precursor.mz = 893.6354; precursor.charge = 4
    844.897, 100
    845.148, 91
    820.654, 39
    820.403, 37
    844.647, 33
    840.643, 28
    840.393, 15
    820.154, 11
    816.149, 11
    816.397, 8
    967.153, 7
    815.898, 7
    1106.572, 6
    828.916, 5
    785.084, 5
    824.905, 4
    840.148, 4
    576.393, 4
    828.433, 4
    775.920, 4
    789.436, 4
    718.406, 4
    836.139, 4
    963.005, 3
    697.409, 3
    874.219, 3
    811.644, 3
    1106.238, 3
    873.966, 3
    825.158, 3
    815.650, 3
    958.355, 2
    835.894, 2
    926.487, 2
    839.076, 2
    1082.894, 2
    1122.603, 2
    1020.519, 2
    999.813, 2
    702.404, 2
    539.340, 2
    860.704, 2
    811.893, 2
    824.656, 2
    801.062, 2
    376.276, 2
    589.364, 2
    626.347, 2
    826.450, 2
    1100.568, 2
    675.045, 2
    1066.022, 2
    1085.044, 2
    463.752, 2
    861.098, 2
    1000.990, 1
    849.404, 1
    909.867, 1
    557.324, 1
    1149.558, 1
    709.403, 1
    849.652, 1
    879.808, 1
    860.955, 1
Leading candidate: [TMT6plex]-NVNS[Phospho]S[Phospho]S[Phospho]NNREMNVPVQENYHSYYK[TMT6plex] (fair)
Measured neutral mass: 3570.512 Da
Assignments: 376.276 -> y1 +K[TMT6plex], 539.340 -> y2 +Y, 702.404 -> y3 +Y, 789.436 -> y4 +S, 926.487 -> y5 +H, 463.752 -> y5(2+), 828.916 -> y11(2+), 1000.990 -> y14(2+) +MNV, 557.324 -> b3 +[TMT6plex]-NVN, 958.355 -> b13(2+), 820.403 -> y11-17(2+), 626.347 -> b4-98

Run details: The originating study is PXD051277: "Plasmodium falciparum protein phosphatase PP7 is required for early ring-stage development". The material is from Plasmodium falciparum 3D7. Conditions of this sample: strain: 3D7 DiCre PP7-HA:loxP; material: schizonts (saponin-lysed parasite pellet); medium: RPMI 1640 with Albumax II in human erythrocytes; extract: SMOAC phosphopeptide enrichment, basic reversed-phase fractionation; tmt channels: vehicle (DMSO) vs rapamycin-induced PP7 disruption, 5 each; fraction: fraction 4. Protease for the digest: trypsin. Instrument used: Orbitrap Eclipse. Fragmentation used: CID.